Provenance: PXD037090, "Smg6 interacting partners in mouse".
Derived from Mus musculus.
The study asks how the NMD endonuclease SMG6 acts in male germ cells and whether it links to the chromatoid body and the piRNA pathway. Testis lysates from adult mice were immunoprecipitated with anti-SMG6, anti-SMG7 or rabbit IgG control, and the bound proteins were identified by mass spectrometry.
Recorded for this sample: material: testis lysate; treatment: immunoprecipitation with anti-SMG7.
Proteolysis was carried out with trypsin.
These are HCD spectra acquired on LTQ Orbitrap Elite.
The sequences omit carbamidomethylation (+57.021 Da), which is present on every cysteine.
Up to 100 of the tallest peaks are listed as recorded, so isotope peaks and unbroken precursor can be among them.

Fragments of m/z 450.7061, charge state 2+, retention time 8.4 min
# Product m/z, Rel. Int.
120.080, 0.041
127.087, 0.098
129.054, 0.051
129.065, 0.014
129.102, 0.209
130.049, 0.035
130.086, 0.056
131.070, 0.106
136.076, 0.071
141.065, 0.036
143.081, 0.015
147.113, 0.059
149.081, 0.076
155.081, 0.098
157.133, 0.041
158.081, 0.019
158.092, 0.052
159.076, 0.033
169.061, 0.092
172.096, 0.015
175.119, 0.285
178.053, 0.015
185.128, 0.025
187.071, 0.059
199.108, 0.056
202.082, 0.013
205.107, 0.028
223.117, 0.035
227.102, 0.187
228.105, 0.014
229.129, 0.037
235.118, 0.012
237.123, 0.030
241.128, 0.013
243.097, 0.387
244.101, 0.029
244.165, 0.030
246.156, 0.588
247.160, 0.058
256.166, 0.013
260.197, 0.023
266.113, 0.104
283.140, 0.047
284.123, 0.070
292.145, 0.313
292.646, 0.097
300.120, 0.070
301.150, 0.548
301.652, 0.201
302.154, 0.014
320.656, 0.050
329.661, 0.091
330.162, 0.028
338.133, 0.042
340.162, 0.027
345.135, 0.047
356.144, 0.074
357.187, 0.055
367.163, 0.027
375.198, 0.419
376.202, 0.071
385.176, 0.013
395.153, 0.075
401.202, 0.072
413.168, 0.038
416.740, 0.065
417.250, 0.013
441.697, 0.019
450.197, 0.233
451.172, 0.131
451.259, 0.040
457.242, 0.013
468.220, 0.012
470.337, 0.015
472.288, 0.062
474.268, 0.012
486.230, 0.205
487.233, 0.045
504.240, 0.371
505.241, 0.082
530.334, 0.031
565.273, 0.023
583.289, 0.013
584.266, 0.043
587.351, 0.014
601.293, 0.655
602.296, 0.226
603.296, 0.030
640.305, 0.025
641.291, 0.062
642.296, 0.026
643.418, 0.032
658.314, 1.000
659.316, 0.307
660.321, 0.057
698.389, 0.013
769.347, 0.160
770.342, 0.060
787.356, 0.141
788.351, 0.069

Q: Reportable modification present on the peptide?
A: Modified: yes (acetylation on the N-terminus).

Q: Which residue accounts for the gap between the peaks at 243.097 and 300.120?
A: Taking the difference yields 57.023, in agreement with glycine (G), residue mass 57.021.

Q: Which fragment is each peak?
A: 127.087 (int. GP-CO) | 155.081 (int. GP) | 158.092 (y1-NH3) | 159.076 (int. EG-CO) | 169.061 (int. EG-H2O) | 175.119 (y1) | 187.071 (int. EG) | 199.108 (int. PE-CO) | 227.102 (int. PE) | 228.105 (int. PE iso1) | 229.129 (y2-NH3) | 243.097 (b2) | 244.101 (b2 iso1) | 246.156 (y2) | 247.160 (y2 iso1) | 266.113 (int. EGP-H2O) | 284.123 (int. EGP) | 292.145 (y5-H2O++) | 292.646 (y5-H2O++ iso1) | 300.120 (b3) | 301.150 (y5++) | 301.652 (y5++ iso1) | 302.154 (y5++ iso2) | 320.656 (y6-H2O++) | 329.661 (y6++) | 330.162 (y6++ iso1) | 338.133 (int. PEE-H2O) | 356.144 (int. PEE) | 357.187 (y3-H2O) | 375.198 (y3) | 376.202 (y3 iso1) | 385.176 (y7-H2O++) | 413.168 (int. EGPE) | 441.697 (prec-H2O++) | 486.230 (y4-H2O) | 487.233 (y4-H2O iso1) | 504.240 (y4) | 505.241 (y4 iso1) | 584.266 (y5-NH3) | 601.293 (y5) | 602.296 (y5 iso1) | 603.296 (y5 iso2) | 640.305 (y6-H2O) | 641.291 (y6-NH3) | 642.296 (y6-NH3 iso1) | 658.314 (y6) | 659.316 (y6 iso1) | 660.321 (y6 iso2) | 769.347 (y7-H2O) | 787.356 (y7)

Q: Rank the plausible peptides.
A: (ac)-AEGPEEAR
Estimated confidence: 99%
Runners-up: none close

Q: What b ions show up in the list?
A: b2 and b3.

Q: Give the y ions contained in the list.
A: y1, y2, y3, y4, y5, y6 and y7.

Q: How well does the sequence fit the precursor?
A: Error -0.9 ppm vs. calculated m/z 450.7065.

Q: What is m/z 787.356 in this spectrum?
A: m/z 787.356 is assigned as y7, that is, the last 7 residues (EGPEEAR), charge 1+.